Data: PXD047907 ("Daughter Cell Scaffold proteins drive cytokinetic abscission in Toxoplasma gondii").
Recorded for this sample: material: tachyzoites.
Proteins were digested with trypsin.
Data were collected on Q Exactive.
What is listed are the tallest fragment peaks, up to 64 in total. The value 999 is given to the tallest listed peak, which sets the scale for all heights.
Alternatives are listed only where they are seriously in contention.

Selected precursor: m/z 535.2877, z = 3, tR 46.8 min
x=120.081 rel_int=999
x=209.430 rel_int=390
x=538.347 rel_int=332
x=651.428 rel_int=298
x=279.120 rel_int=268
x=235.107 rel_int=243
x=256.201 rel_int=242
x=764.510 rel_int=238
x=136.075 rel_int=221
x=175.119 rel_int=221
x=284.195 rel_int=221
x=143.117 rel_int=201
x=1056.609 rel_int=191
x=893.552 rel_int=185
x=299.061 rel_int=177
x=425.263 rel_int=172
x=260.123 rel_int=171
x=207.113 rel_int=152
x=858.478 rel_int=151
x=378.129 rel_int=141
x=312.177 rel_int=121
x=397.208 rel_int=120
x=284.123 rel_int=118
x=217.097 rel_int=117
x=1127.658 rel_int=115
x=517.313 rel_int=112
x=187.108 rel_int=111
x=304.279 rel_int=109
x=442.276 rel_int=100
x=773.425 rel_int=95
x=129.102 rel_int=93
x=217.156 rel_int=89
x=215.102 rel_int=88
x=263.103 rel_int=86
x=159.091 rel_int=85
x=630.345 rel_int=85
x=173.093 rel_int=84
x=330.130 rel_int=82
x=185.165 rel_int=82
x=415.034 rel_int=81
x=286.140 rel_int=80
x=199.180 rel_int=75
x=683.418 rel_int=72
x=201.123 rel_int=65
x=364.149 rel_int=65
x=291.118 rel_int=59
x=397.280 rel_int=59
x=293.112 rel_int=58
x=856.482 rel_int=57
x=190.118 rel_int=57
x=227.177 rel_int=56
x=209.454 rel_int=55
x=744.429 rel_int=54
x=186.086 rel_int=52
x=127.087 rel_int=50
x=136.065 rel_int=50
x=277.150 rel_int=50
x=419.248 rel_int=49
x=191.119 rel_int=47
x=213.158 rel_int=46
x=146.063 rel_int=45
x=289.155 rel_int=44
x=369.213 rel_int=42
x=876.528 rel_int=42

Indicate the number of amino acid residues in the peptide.
The peptide has 13 residues.

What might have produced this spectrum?
FDDVAYELLLLHR
Match confidence: very strong, 99%

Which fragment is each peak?
120.081: F immonium
538.347: y4
651.428: y5
235.107: a2
764.510: y6
136.075: Y immonium
175.119: y1
1056.609: y8
893.552: y7
425.263: y3
378.129: b3
312.177: y2
1127.658: y9
187.108: internal DV-CO
215.102: internal DV
263.103: b2
330.130: internal DDV
286.140: internal DVA
199.180: internal LL-CO
364.149: internal AYE
293.112: internal YE
227.177: internal LL
876.528: y7-NH3

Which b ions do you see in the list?
b2 and b3.

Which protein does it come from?
RNA helicase-1 (TGGT1_210370, S7UNR8), residues 438 to 450.

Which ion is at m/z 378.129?
That peak, m/z 378.129, is b3: the first 3 residues (FDD), charge 1+.